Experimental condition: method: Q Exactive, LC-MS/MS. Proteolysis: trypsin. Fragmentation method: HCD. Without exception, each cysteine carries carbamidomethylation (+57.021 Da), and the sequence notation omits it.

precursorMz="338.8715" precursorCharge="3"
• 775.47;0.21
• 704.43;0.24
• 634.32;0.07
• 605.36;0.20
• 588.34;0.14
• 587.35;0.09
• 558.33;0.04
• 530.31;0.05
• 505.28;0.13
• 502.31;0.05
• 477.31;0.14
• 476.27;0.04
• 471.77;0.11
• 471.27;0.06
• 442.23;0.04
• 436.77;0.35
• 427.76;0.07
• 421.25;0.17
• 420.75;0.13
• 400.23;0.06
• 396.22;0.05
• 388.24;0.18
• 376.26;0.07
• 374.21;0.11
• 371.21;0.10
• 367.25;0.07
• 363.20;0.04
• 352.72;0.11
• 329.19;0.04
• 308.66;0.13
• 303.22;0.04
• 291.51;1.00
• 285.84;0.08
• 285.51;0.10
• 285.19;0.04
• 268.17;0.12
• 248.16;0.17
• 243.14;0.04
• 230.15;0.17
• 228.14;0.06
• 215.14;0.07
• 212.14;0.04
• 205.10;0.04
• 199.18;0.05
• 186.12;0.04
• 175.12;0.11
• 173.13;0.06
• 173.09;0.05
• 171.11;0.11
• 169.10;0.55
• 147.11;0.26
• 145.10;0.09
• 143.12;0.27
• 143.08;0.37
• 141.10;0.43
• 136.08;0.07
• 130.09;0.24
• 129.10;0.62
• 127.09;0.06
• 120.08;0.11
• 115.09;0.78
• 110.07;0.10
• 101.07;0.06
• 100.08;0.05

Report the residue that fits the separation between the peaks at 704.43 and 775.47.
The two peaks differ by 71.04; this matches alanine (A), residue mass 71.04.

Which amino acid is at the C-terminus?
That is lysine (K).

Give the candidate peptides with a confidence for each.
1) AAPAVQTKTK (firm)

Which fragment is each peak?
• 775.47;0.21 y7+
• 704.43;0.24 y6+
• 634.32;0.07 ?
• 605.36;0.20 y5+
• 588.34;0.14 y5-NH3+
• 587.35;0.09 y5-H2O+
• 558.33;0.04 ?
• 530.31;0.05 ?
• 505.28;0.13 ?
• 502.31;0.05 ?
• 477.31;0.14 y4+
• 476.27;0.04 ?
• 471.77;0.11 ?
• 471.27;0.06 ?
• 442.23;0.04 ?
• 436.77;0.35 y8++
• 427.76;0.07 y8-H2O++
• 421.25;0.17 ?
• 420.75;0.13 ?
• 400.23;0.06 ?
• 396.22;0.05 internal-PAVQ
• 388.24;0.18 y7++
• 376.26;0.07 y3+
• 374.21;0.11 ?
• 371.21;0.10 ?
• 367.25;0.07 ?
• 363.20;0.04 ?
• 352.72;0.11 y6++
• 329.19;0.04 internal-VQT
• 308.66;0.13 ?
• 303.22;0.04 ?
• 291.51;1.00 y8+++
• 285.84;0.08 ?
• 285.51;0.10 ?
• 285.19;0.04 ?
• 268.17;0.12 internal-PAV
• 248.16;0.17 y2+
• 243.14;0.04 ?
• 230.15;0.17 y2-H2O+
• 228.14;0.06 ?
• 215.14;0.07 ?
• 212.14;0.04 a3+
• 205.10;0.04 ?
• 199.18;0.05 ?
• 186.12;0.04 ?
• 175.12;0.11 ?
• 173.13;0.06 ?
• 173.09;0.05 ?
• 171.11;0.11 ?
• 169.10;0.55 ?
• 147.11;0.26 y1+
• 145.10;0.09 ?
• 143.12;0.27 ?
• 143.08;0.37 b2+
• 141.10;0.43 ?
• 136.08;0.07 ?
• 130.09;0.24 y1-NH3+
• 129.10;0.62 y1-H2O+
• 127.09;0.06 ?
• 120.08;0.11 ?
• 115.09;0.78 a2+
• 110.07;0.10 ?
• 101.07;0.06 imm(Q)
• 100.08;0.05 ?